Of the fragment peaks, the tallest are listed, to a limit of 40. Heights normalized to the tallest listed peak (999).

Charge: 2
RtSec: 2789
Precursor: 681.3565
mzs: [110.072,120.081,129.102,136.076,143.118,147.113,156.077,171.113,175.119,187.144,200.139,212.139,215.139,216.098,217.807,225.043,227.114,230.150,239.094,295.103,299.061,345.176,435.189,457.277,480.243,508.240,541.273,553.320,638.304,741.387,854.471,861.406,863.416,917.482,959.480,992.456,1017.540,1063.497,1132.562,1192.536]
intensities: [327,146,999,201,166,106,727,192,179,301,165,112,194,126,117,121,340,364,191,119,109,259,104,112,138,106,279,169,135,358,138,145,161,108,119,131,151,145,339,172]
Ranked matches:
- TKDYLTVSQVAH [99%]
Elemental formula: C60H96N16O20 | Matched intensity: 56% | Bond coverage: 7 of 11 | Protein's organism: Phaffia rhodozyma | Specificity: one end was not made by the enzyme
Matched peaks: y(1)+ (156.077); y(2)+ (227.114); y(5)+ (541.273); y(7)+ (741.387); y(8)+ (854.471); y(9)+ (1017.540); y(10)+ (1132.562); b(2)+ (230.150); b(3)+ (345.176); b(4)+ (508.240); b(2)-H2O+ (212.139); a(4)+ (480.243); int(VA-CO) (143.118); int(VA) (171.113); int(LT-CO) (187.144); int(LT) (215.139); int(SQ) (216.098); immonium H (110.072); immonium Y (136.076)

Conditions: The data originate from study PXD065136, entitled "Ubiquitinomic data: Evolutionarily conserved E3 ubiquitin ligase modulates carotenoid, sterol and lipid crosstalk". The sample was sourced from Phaffia rhodozyma. Cleavage enzyme: trypsin. Instrument = Q Exactive HF-X; fragmentation = HCD.